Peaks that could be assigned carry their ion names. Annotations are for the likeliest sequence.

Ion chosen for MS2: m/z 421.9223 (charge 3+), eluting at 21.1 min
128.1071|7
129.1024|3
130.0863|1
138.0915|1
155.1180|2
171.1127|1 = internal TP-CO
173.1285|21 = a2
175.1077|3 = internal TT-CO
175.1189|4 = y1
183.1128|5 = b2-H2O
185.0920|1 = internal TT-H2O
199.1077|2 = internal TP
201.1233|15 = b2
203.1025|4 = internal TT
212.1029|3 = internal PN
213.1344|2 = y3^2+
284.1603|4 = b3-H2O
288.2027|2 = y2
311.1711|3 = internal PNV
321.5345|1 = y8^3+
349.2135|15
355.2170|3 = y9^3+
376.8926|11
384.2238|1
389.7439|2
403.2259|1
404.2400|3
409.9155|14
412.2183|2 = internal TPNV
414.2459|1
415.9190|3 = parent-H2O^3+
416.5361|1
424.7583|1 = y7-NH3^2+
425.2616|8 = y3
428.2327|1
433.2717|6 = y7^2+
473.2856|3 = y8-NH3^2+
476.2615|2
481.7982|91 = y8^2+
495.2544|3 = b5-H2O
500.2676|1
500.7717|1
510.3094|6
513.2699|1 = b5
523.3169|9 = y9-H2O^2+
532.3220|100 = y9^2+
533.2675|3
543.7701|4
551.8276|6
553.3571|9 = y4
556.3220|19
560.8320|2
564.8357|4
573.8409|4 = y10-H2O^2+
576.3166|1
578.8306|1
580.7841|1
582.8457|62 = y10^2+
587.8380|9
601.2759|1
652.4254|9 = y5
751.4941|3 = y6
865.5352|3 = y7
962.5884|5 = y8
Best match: VTTPNVVKHIR [almost certain]
Chemical formula: C56H98N18O15
Theoretical neutral mass: 1262.7459 Da
Cleavages seen: 10 of 10
Measured neutral mass: 1262.745 Da

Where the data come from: Recorded for this sample: run type: standard. Fragmentation by HCD. The peptides are synthetic standards.